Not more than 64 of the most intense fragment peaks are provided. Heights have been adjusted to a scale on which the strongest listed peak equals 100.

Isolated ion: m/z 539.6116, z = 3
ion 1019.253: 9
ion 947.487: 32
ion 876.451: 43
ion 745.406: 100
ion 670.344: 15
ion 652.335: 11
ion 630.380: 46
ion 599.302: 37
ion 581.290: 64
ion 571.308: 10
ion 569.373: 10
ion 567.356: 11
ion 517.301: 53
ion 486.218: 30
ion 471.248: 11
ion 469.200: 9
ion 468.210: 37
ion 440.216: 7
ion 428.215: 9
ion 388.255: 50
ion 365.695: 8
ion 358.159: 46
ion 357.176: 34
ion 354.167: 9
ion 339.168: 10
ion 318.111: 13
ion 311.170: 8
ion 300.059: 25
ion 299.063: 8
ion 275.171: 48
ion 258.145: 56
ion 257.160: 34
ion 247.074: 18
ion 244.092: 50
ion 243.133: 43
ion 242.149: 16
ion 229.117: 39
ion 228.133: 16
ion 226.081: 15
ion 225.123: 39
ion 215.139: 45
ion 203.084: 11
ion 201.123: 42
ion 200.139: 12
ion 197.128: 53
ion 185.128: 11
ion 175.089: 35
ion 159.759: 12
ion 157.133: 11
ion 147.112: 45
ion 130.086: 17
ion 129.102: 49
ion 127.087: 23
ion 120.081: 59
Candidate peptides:
- ELENLAAMDLELQK (almost certain)
Error: +0.2 ppm
Intensity explained: 84%
Source protein: Secretogranin-1 (CHGB, P05060)
Species: Homo sapiens
Observed mass: 1615.813 Da
Labelled peaks:
ion	m/z
y1-H2O	129.102
y1-NH3	130.086
y1	147.112
int LA-CO	157.133
int AM-CO	175.089
int LA	185.128
int NL-CO	200.139
int DL-CO	201.123
int AM	203.084
a2	215.139
b2-H2O	225.123
int EN-H2O	226.081
int NL	228.133
int DL	229.117
int LQ	242.149
b2	243.133
int EN	244.092
int MD	247.074
y2-H2O	257.160
y2-NH3	258.145
y2	275.171
int AMD	318.111
int LEN-H2O	339.168
b3-H2O	354.167
int LEN	357.176
int DLE	358.159
y3	388.255
int ENLA	428.215
b4-H2O	468.210
b4	486.218
y4	517.301
a5	571.308
b5-H2O	581.290
b5	599.302
y5	630.380
b6-H2O	652.335
b6	670.344
y6	745.406
y7	876.451
y8	947.487

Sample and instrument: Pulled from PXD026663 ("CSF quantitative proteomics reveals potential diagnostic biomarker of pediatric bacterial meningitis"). This sample is of Homo sapiens origin. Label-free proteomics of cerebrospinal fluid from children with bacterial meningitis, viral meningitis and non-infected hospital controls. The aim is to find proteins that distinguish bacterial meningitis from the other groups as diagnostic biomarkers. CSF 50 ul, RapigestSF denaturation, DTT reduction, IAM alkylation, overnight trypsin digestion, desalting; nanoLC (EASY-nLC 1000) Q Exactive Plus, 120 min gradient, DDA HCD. The sample: material: cerebrospinal fluid. The digestion used trypsin. Peaks come from MaxQuant's processed lists, in which most multiply charged fragments are given as 1+.